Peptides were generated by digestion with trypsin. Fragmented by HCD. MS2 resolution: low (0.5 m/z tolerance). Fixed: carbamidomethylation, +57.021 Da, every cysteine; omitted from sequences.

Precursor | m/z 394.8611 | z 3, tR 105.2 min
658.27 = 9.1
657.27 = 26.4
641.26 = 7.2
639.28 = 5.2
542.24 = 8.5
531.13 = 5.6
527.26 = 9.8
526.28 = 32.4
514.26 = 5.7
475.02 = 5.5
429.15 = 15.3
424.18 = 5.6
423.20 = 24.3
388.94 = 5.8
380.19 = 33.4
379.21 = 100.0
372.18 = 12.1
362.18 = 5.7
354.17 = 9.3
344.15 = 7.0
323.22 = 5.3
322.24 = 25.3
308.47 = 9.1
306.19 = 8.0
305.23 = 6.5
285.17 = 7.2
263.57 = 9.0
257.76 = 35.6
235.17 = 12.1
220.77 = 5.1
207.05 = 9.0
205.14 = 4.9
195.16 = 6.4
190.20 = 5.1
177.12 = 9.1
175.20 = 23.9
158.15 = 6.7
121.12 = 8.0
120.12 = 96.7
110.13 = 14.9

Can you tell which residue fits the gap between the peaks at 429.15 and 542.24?
The two peaks differ by 113.09; this matches leucine or isoleucine (L/I), residue mass 113.08.

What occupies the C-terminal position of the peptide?
Arginine, written R.

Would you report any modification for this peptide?
No.

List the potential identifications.
SFHGLDFGFR, 99%

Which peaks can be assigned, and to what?
379.21: y3
120.12: Imm-F
380.19: y3 M+1
526.28: y4
657.27: b6
322.24: y2
175.20: y1
429.15: b4
110.13: Imm-H
372.18: b3
235.17: b2
527.26: y4 M+1
354.17: b3-H2O
658.27: b6 M+1
207.05: a2
542.24: b5
641.26: y5
344.15: a3
158.15: y1-NH3
305.23: y2-NH3
362.18: y3-NH3
475.02: y8²⁺
639.28: b6-H2O
190.20: y3²⁺

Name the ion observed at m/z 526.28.
At m/z 526.28 the ion is y4, which denotes the last 4 residues (FGFR), charge 1+.

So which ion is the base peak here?
m/z 379.21 is due to y3, that is, the last 3 residues (GFR), charge 1+.